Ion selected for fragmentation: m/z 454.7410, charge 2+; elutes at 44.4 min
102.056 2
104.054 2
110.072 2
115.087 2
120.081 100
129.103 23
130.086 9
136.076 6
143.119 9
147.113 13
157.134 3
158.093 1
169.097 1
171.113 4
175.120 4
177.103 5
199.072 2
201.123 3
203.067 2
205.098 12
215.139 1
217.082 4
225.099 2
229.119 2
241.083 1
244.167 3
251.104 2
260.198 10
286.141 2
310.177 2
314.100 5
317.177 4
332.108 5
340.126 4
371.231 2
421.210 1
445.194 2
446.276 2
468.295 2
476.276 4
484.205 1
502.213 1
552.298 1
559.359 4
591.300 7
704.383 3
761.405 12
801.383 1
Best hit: FGLDSELK
Confidence: almost certain
Modified residues: none | Molecular formula: C41H65N9O14 | Precursor mass error: +2.6 ppm | From protein: ATPase (FUT82_06440, A0A0B7GUZ4) | Neutral mass: 907.467 Da
Matched peaks: Imm-E 102.056, Imm-F 120.081, y1-H2O 129.103, y1-NH3 130.086, internal GL-CO 143.119, y1 147.113, internal GL 171.113, a2 177.103, internal SE-H2O 199.072, internal LD-CO 201.123, internal DS 203.067, b2 205.098, internal SE 217.082, internal LD 229.119, y2 260.198, internal GLD 286.141, internal DSE-H2O 314.100, internal DSE 332.108, y3-H2O 371.231, internal LDSE 445.194, y4 476.276, y5 591.300, y6 704.383, y7 761.405

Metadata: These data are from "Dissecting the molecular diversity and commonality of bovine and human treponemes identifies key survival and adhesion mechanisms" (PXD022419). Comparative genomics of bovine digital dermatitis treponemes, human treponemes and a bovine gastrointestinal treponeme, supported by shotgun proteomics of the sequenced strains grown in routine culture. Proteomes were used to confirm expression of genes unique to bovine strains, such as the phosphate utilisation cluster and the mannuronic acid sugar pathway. Sample details: material: cell pellet. Peptides were produced with trypsin as the protease. Instrument | Q Exactive.